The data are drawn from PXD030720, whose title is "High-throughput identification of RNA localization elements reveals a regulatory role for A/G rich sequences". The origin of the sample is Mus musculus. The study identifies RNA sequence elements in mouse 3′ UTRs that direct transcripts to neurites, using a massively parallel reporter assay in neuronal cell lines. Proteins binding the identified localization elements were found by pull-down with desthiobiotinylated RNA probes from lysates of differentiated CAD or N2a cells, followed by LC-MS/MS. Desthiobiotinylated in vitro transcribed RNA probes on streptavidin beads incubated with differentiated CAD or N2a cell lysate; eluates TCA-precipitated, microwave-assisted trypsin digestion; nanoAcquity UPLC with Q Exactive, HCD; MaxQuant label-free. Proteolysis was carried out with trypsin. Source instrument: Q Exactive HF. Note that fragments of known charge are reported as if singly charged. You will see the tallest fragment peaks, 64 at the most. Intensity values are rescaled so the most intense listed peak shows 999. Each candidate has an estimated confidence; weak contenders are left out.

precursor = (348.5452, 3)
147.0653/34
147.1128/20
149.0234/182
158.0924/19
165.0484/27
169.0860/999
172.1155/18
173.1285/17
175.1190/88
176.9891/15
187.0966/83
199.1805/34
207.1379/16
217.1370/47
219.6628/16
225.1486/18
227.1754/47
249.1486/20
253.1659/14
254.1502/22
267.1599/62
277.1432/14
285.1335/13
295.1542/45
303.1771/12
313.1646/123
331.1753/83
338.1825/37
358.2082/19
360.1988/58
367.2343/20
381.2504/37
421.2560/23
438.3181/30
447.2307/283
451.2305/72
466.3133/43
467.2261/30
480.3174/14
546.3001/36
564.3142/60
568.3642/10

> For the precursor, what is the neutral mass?
1042.614 Da, from (m/z − 1.00728) × 3.

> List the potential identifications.
LLATVVSGQR - 0.99

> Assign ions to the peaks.
175.1190 -> y1 +R, 303.1771 -> y2 +Q, 360.1988 -> y3 +G, 447.2307 -> y4 +S, 546.3001 -> y5 +V, 227.1754 -> b2 +LL, 158.0924 -> y1-NH3, 381.2504 -> b4-H2O, 480.3174 -> b5-H2O, 199.1805 -> a2

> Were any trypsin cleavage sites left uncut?
No missed sites.